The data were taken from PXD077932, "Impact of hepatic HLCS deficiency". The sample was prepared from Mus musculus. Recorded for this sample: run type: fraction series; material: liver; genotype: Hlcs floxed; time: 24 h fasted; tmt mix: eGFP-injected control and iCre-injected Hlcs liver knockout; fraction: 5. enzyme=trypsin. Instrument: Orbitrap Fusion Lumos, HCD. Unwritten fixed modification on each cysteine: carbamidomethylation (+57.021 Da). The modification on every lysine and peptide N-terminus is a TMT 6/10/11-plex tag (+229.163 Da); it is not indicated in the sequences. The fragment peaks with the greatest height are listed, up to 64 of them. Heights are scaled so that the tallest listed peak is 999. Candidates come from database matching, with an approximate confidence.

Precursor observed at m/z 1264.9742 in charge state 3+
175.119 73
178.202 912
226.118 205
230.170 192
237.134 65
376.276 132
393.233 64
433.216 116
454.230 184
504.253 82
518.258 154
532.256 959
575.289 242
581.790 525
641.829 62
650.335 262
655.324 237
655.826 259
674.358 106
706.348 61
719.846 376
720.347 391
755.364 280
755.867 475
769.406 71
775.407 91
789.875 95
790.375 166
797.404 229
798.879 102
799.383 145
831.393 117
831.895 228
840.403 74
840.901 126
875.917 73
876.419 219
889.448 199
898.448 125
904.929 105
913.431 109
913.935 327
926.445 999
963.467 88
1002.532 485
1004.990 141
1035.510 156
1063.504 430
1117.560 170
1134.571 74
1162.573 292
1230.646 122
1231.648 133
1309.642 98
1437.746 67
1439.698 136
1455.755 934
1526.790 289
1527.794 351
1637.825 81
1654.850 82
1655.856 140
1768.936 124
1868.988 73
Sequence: YAGEFEHVFEASTAGVTLQAPQLDINTVAAGGGSR (prob. 0.99)
Modified residues: only the fixed ones; Elemental formula: C164[13C]4H259N44[15N]O55; Calculated mass: 3791.8958 Da; Error: +1.3 ppm; Explained intensity: 81%; Backbone bonds with an ion: 25 of 34; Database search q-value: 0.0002; Protein match: 5-oxoprolinase (Oplah, Q8K010); Protein positions: 325-359; Species: Mus musculus; Measured neutral mass: 3791.901 Da; Residues whose order the peaks leave open: A2-E4, T13-G15, T17-L18, P21-Q22, G31-S34
Assigned peaks:
175.119 73 y1
178.202 912 none
226.118 205 PQ internal
230.170 192 tag ion
237.134 65 HV internal
376.276 132 none
393.233 64 b1
433.216 116 y5
454.230 184 PQLD internal
504.253 82 y6
518.258 154 none
532.256 959 b7 2+
575.289 242 y7
581.790 525 b8 2+
641.829 62 none
650.335 262 b4
655.324 237 b9 2+
655.826 259 b9 2+ iso1
674.358 106 y8
706.348 61 none
719.846 376 b10 2+
720.347 391 b10 2+ iso1
755.364 280 b11 2+
755.867 475 b11 2+ iso1
769.406 71 a5
775.407 91 y9
789.875 95 b12-H2O 2+
790.375 166 b12-H2O 2+ iso1
797.404 229 b5
798.879 102 b12 2+
799.383 145 b12 2+ iso1
831.393 117 none
831.895 228 none
840.403 74 b13-H2O 2+
840.901 126 b13-H2O 2+ iso1
875.917 73 b14-H2O 2+
876.419 219 none
889.448 199 y10
898.448 125 a6
904.929 105 none
913.431 109 b15 2+
913.935 327 none
926.445 999 b6
963.467 88 none
1002.532 485 y11
1004.990 141 none
1035.510 156 a7
1063.504 430 b7
1117.560 170 y12
1134.571 74 a8
1162.573 292 b8
1230.646 122 y13
1231.648 133 y13 iso1
1309.642 98 b9
1437.746 67 y15-H2O
1439.698 136 none
1455.755 934 y15
1526.790 289 y16
1527.794 351 y16 iso1
1637.825 81 y17-NH3
1654.850 82 y17
1655.856 140 y17 iso1
1768.936 124 none
1868.988 73 y19